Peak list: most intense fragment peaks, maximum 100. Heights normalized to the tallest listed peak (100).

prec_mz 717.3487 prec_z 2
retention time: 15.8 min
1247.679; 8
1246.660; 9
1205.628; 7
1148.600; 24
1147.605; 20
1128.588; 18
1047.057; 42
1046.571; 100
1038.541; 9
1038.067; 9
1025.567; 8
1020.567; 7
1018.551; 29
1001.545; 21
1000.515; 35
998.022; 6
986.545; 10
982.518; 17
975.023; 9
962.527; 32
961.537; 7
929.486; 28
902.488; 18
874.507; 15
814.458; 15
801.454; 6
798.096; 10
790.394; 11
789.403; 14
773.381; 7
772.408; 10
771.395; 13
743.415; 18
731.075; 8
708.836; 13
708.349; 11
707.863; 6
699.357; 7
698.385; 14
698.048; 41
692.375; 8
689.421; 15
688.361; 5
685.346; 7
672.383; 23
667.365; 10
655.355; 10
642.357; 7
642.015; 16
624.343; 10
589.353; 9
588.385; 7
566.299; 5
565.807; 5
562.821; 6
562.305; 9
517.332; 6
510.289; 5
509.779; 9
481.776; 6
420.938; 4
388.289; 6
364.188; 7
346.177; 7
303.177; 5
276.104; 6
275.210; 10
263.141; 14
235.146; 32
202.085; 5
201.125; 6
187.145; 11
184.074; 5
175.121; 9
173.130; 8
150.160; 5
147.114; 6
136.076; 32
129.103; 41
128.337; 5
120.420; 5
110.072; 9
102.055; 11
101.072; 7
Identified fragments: y1 175.121, y3 303.177, y7 672.383, y8 743.415, y9 814.458, y10 929.486, y11 1000.515, y13 1128.588, y7-NH3 655.355, y11-H2O 982.518, p-CH4SO^2 685.346, p-H2O^2 708.349, p-NH3^2 708.836, Q immonium 101.072
Assignment: SAM[Oxidation]GAADAAGQALGAR
Match confidence: 0.99
Competing matches: none
Modifications: oxidation on M3 | Molecular formula: C56H96N20O22S | Calculated mass: 1432.6729 Da | Precursor error: +6.9 ppm | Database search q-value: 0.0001 | Protein match: O-antigen ligase-related protein (DEACI_0241, A0A8S0Y1L6) | Position in protein: 565-580 | Precursor neutral mass: 1432.683 Da | Order not shown by the fragments: S1-M3, G4-A5, G10-L13, G14-A15
Likely interfering peptide: VTKEETTIVEGSGQTAEIKK (3+), giving y1 147.114, b2 201.125, y2 275.210, y6 689.421, b7 789.403, y8 874.507, b8 902.488, y9 961.537, y11 1147.605

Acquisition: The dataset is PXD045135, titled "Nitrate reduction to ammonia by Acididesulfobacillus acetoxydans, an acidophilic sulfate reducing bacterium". The sample was taken from Acididesulfobacillus acetoxydans. The sample: strain: DSM 29876; material: cells; medium: anoxic basal medium with glycerol and yeast extract; time: mid-exponential phase; treatment: sulfate as electron acceptor (20 mM sulfate). Enzyme: trypsin. Fragmentation by HCD; spectra measured on Orbitrap Exploris 480.